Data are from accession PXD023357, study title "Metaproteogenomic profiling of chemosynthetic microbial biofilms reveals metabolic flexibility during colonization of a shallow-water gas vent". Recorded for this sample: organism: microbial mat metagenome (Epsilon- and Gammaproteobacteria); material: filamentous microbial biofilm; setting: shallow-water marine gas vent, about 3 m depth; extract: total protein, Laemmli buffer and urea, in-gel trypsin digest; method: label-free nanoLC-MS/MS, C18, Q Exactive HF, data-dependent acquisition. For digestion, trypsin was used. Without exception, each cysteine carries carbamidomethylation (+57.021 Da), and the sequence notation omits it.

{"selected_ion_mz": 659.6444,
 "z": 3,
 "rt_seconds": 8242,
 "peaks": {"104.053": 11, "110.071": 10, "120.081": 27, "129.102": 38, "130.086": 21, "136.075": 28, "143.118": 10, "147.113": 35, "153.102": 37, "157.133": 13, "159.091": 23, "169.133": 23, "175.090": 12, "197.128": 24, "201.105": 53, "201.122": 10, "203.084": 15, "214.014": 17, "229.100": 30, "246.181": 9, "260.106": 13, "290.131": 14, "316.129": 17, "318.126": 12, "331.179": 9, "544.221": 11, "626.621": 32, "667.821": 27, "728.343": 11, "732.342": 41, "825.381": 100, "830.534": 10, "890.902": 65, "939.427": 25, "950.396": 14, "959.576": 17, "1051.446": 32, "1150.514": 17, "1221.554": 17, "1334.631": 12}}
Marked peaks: no assignments
Sequence: unidentified
Neutral mass: 1975.911 Da